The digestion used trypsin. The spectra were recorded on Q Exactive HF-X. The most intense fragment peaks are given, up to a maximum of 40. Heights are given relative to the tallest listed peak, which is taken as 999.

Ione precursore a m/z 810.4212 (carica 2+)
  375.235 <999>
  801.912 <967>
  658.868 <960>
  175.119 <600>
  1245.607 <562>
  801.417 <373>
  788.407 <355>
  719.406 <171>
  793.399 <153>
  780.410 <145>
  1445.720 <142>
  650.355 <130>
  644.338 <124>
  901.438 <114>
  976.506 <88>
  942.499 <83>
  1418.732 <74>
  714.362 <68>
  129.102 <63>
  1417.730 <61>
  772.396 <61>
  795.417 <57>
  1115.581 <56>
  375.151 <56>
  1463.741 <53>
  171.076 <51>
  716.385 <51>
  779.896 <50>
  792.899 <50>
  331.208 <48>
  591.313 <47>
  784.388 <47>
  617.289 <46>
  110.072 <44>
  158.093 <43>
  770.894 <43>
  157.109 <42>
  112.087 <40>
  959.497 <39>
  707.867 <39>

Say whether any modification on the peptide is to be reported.
No reportable modification.

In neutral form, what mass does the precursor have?
The neutral mass is 1618.828 Da, from (m/z − 1.00728) × 2.

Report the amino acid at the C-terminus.
Arginine, symbol R.

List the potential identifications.
STDALRQEKTDTVR
Confidence: confident

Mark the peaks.
imm R-NH3 (112.087), y1-H2O (157.109), y1-NH3 (158.093), b2-H2O (171.076), y1 (175.119), b4 (375.151), y3 (375.235), y5 (591.313), b6 (644.338), y11-NH3²⁺ (650.355), y11²⁺ (658.868), y12-NH3²⁺ (707.867), b13-H2O²⁺ (714.362), y12²⁺ (716.385), y6 (719.406), b7 (772.396), prec-H2O²⁺ (801.417), prec-NH3²⁺ (801.912), b8 (901.438), y8 (976.506), y9-NH3 (1115.581), b11 (1245.607), a13 (1417.730), a13 M+1 (1418.732), b13 (1445.720)

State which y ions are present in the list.
y1, y3, y5, y6, y8, y11 and y12.